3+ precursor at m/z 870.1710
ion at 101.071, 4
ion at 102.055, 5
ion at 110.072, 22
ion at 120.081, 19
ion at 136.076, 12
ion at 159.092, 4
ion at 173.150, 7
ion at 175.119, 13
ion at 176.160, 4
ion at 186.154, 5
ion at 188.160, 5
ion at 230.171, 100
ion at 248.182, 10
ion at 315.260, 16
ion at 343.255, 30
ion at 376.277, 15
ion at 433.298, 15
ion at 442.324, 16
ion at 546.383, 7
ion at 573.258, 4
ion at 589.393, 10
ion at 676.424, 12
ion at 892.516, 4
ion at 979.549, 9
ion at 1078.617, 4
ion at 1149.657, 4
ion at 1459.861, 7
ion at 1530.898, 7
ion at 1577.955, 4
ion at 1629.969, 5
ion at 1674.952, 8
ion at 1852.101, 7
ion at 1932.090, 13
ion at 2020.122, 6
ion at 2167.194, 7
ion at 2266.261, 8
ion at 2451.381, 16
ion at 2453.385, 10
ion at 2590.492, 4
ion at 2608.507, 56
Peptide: [TMT6plex]-IVFSPEEAK[TMT6plex]AVSSQMIGK[TMT6plex]
Est. probability: 99%
Modifications: a TMT 6/10/11-plex tag on the N-terminus, a TMT 6/10/11-plex tag on K9 and a TMT 6/10/11-plex tag on K18
Chemical formula: C109[13C]12H201N24[15N]3O33S
Precursor neutral mass: 2607.491 Da
Fragment annotation:
ion at 101.071, 4 = immonium Q
ion at 102.055, 5 = immonium E
ion at 110.072, 22 = ?
ion at 120.081, 19 = immonium F
ion at 136.076, 12 = ?
ion at 159.092, 4 = ?
ion at 173.150, 7 = ?
ion at 175.119, 13 = ?
ion at 176.160, 4 = ?
ion at 186.154, 5 = ?
ion at 188.160, 5 = ?
ion at 230.171, 100 = whole tag
ion at 248.182, 10 = ?
ion at 315.260, 16 = a1+
ion at 343.255, 30 = b1+
ion at 376.277, 15 = y1+
ion at 433.298, 15 = y2+
ion at 442.324, 16 = b2+
ion at 546.383, 7 = y3+
ion at 573.258, 4 = ?
ion at 589.393, 10 = b3+
ion at 676.424, 12 = b4+
ion at 892.516, 4 = y6+
ion at 979.549, 9 = y7+
ion at 1078.617, 4 = y8+
ion at 1149.657, 4 = y9+
ion at 1459.861, 7 = b9+
ion at 1530.898, 7 = b10+
ion at 1577.955, 4 = y11+
ion at 1629.969, 5 = b11+
ion at 1674.952, 8 = ?
ion at 1852.101, 7 = ?
ion at 1932.090, 13 = b14+
ion at 2020.122, 6 = y15+
ion at 2167.194, 7 = y16+
ion at 2266.261, 8 = y17+
ion at 2451.381, 16 = ?
ion at 2453.385, 10 = ?
ion at 2590.492, 4 = ?
ion at 2608.507, 56 = prec+

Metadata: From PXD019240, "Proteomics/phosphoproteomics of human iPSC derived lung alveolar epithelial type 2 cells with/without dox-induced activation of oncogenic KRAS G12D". Taxonomy: Homo sapiens. Experimental condition: strain: iPSC line with NKX2-1 GFP and SFTPC tdTomato reporters; material: iPSC-derived alveolar epithelial type 2 cells; genotype: doxycycline-inducible KRAS G12D in AAVS1; extract: whole proteome; tmt mix: doxycycline vs vehicle. enzyme=trypsin. Acquired on Q Exactive HF-X. Fragments with a clear isotope pattern were recalculated as singly charged ions.